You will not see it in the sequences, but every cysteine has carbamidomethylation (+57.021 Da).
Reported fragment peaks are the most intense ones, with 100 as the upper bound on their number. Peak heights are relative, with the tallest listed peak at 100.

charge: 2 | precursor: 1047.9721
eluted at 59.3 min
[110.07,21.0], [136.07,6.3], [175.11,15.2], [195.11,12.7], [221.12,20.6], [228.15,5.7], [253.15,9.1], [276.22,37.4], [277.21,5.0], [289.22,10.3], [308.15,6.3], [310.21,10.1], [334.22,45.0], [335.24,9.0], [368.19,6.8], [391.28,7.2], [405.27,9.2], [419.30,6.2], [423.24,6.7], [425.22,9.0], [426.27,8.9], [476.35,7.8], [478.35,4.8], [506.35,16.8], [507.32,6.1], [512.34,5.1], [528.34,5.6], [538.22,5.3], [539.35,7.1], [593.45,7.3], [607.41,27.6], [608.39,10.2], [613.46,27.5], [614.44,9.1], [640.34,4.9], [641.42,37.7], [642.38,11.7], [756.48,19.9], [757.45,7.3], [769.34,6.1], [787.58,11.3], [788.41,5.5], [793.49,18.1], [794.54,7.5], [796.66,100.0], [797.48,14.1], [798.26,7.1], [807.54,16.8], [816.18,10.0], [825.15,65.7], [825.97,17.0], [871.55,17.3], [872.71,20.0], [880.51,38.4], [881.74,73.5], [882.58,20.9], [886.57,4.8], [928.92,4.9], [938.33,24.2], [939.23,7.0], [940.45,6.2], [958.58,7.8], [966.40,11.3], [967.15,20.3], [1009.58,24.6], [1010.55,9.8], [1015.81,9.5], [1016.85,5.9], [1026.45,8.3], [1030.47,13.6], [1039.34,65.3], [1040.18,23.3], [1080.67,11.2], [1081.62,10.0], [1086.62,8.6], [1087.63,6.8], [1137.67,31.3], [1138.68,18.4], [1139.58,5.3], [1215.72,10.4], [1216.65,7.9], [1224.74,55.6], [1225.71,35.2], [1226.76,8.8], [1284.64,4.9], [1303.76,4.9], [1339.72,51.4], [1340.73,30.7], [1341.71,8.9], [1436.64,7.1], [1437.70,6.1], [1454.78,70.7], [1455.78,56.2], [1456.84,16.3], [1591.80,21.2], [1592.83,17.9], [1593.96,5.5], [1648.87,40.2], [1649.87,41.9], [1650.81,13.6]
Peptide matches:
  YGLLGHDDSGAESWTTETR 99%
Intensity explained: 74% | Bonds covered: 17 of 18 | From protein: Uncharacterized protein (TGME49_201760, A0A125YUC9) | Protein positions: 100-118 | Organism: Toxoplasma gondii | Order taken from the database: Y1-G2
Interpreted peaks:
110.07: imm H
175.11: y(1)
221.12: b(2)
276.22: y(2)
334.22: b(3)
405.27: y(3)
419.30: a(4)
476.35: a(5)
506.35: y(4)
507.32: y(4) M+1
607.41: y(5)
608.39: y(5) M+1
613.46: a(6)
641.42: b(6)
642.38: b(6) M+1
756.48: b(7)
757.45: b(7) M+1
787.58: y(14)-18^2
793.49: y(6)
794.54: y(6) M+1
796.66: y(14)^2
825.15: y(15)^2
871.55: b(8)
880.51: y(7)
881.74: y(16)^2
938.33: y(17)^2
958.58: b(9)
1009.58: y(8)
1010.55: y(8) M+1
1039.34: p-18^2
1080.67: y(9)
1086.62: b(11)
1087.63: b(11) M+1
1137.67: y(10)
1138.68: y(10) M+1
1215.72: b(12)
1216.65: b(12) M+1
1224.74: y(11)
1225.71: y(11) M+1
1284.64: b(13)-18
1339.72: y(12)
1340.73: y(12) M+1
1436.64: y(13)-18
1454.78: y(13)
1455.78: y(13) M+1
1591.80: y(14)
1592.83: y(14) M+1
1648.87: y(15)
1649.87: y(15) M+1

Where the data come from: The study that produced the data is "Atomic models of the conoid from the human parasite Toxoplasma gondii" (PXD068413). The sample was prepared from Toxoplasma gondii. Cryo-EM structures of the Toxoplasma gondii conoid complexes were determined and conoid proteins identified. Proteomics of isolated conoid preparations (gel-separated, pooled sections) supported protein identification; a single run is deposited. Proteolytic enzyme: trypsin. The instrument was Orbitrap Eclipse. Low-resolution MS/MS; allow 0.5 m/z on fragment masses.